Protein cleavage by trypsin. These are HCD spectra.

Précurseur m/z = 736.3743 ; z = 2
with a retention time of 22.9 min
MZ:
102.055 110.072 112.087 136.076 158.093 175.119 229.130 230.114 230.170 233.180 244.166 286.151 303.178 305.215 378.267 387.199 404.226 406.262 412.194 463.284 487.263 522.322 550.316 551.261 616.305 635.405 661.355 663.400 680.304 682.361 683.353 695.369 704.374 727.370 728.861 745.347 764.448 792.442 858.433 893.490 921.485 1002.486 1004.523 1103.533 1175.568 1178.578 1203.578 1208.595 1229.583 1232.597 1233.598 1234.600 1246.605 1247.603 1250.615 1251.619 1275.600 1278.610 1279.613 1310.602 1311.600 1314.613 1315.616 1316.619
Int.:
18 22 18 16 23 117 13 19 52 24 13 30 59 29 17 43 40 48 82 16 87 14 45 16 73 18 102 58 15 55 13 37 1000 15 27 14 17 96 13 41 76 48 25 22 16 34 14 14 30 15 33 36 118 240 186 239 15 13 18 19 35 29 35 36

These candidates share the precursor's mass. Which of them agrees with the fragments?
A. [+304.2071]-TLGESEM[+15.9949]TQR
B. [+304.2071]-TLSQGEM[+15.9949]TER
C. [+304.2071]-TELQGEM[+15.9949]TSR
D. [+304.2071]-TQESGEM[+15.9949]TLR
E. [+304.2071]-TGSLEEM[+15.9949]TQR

It is E, [+304.2071]-TGSLEEM[+15.9949]TQR. b and y ions matched in the spectrum: 8 for A, 2 for B, 2 for C, 2 for D and 11 for E.

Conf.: confident, 99%
Marked peaks: imm(E) at 102.055; imm(R-NH3) at 112.087; y1-NH3 at 158.093; y1 at 175.119; y2-NH3 at 286.151; y2 at 303.178; cleaved tag at 305.215; a1 at 378.267; y3-NH3 at 387.199; y3 at 404.226; b1 at 406.262; b2 at 463.284; y4-CH4SO at 487.263; a3 at 522.322; b3 at 550.316; y4 at 551.261; y5-CH4SO at 616.305; a4 at 635.405; b4 at 663.400; y5 at 680.304; p-CH4SO^2+ at 704.374; p-H2O^2+ at 727.370; y6-CH4SO at 745.347; a5 at 764.448; b5 at 792.442; y7-CH4SO at 858.433; a6 at 893.490; b6 at 921.485; y9-CH4SO at 1002.486; b7-CH4SO at 1004.523; b9-H2O at 1279.613